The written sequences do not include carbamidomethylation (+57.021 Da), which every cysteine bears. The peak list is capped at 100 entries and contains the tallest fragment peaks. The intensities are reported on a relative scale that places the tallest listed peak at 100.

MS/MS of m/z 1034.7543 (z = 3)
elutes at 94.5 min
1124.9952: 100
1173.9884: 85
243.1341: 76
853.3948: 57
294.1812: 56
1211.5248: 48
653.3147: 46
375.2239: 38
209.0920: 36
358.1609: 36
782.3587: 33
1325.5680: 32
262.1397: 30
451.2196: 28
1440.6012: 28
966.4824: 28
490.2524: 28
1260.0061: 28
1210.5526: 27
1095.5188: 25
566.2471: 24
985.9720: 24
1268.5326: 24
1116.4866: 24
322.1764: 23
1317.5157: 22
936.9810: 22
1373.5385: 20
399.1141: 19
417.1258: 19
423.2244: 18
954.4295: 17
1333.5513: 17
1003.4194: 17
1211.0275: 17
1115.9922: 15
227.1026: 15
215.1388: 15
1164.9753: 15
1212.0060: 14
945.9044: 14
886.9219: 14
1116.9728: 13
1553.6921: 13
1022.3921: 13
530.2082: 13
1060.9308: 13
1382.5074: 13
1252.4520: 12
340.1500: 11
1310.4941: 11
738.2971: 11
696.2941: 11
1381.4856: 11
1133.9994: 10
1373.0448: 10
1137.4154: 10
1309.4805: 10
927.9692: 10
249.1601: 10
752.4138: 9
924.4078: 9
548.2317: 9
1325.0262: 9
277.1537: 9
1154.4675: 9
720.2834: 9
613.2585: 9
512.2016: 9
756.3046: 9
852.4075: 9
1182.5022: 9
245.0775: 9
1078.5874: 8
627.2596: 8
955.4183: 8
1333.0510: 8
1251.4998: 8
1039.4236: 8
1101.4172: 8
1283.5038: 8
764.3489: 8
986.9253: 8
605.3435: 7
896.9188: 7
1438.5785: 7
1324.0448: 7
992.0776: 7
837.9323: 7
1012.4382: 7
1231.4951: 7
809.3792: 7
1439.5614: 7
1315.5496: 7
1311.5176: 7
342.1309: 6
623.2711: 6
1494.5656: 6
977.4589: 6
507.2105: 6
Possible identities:
#1 EPLEDGDPEDDRT(+79.97)LDDDELAEYDLDK	0.99
Theoretical neutral mass: 3101.2398 Da | Intensity explained: 65% | Cleavages seen: 20 of 25 | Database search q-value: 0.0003 | Protein: Periodic tryptophan protein 1 homolog (PWP1, Q13610) | Residues the ladder does not order: E1-P2, L3-E4, P8-E9, R12-T13, D25-K26
Interpreted peaks: {"y2": 262.1397, "y3": 375.2239, "y4": 490.2524, "y5": 653.3147, "y6": 782.3587, "y7": 853.3948, "y8": 966.4824, "y9": 1095.5188, "y10": 1210.5526, "y11": 1325.5680, "y12": 1440.6012, "y13": 1553.6921, "y15^2+": 945.9044, "y16^2+": 1003.4194, "y17^2+": 1060.9308, "y19^2+": 1173.9884, "y20^2+": 1231.4951, "y21^2+": 1260.0061, "y22^2+": 1317.5157, "y24^2+": 1438.5785, "b2": 227.1026, "b7": 756.3046, "y6-H2O": 764.3489, "y15-H3PO4^2+": 896.9188, "y16-H3PO4^2+": 954.4295, "y19-H3PO4^2+": 1124.9952, "y19-H2O^2+": 1164.9753, "y20-H3PO4^2+": 1182.5022, "y21-NH3^2+": 1251.4998, "y22-H3PO4^2+": 1268.5326, "y23-H3PO4^2+": 1333.0510, "y23-H2O^2+": 1373.0448, "b2-H2O": 209.0920, "b3-H2O": 322.1764, "b4-H2O": 451.2196, "b5-H2O": 566.2471, "b6-H2O": 623.2711, "b7-H2O": 738.2971, "LE-CO internal": 215.1388, "LE internal": 243.1341, "ED internal": 245.0775, "LED-H2O internal": 340.1500, "DPE internal": 342.1309, "LED internal": 358.1609, "EDGD internal": 417.1258, "YDLD internal": 507.2105, "PEDDR internal": 613.2585, "PLEDGD internal": 627.2596, "y23-H3PO4^2+ isotope": 1333.5513, "y23-H2O^2+ isotope": 1373.5385}

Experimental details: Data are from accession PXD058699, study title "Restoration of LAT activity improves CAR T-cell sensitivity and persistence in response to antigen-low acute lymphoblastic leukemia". Source organism: Homo sapiens. Conditions of this sample: strain: Jurkat (CD22BBz CAR clone) co-incubated with NALM6; material: cells; time: 15 min co-incubation; extract: phosphopeptides (TiO2 and Fe-NTA enrichment); fraction: high pH fraction 5. The sample was digested using trypsin. Instrument = Q Exactive HF-X; fragmentation = HCD.